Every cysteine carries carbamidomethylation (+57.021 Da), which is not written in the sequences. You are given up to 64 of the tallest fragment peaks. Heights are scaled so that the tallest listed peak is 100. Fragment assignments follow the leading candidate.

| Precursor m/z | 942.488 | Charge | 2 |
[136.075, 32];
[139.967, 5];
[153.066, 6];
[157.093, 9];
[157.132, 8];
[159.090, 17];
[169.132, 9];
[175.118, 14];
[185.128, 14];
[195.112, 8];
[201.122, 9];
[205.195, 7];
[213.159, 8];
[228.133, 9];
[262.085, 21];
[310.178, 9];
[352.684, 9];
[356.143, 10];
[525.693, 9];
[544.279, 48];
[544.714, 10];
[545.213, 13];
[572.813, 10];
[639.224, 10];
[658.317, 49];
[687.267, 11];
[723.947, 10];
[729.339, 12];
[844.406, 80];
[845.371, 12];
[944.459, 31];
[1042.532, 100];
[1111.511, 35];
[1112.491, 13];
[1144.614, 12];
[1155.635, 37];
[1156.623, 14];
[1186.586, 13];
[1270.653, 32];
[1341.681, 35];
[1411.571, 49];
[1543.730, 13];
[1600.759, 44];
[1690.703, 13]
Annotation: 175.12 = y1; 544.28 = y5; 658.32 = y6; 844.41 = y7; 1042.53 = y9; 1155.64 = y10; 1270.65 = y11; 1341.68 = y12; 1543.73 = y14; 1600.76 = y15; 185.13 = b2; 729.34 = b8; 157.13 = a2; 213.16 = int IV; 228.13 = int AVG; 159.09 = Imm-W
Candidates:
1. IAVGSDADIVVWNPNASR (prob. 0.99)
PTMs: none | Theoretical neutral mass: 1882.9537 Da | Explained intensity: 57% | Precursor neutral mass: 1882.961 Da | Order not shown by the fragments: I1-A2, S5-D6, P14-S17

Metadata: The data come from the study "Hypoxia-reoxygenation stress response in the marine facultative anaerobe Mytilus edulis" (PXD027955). Taxon: Mytilus edulis. Recorded for this sample: material: digestive gland mitochondria; extract: phosphoprotein enrichment; treatment: hypoxia-reoxygenation (10 min anoxia, 15 min reoxygenation). The protease here was trypsin. Source instrument: Q Exactive.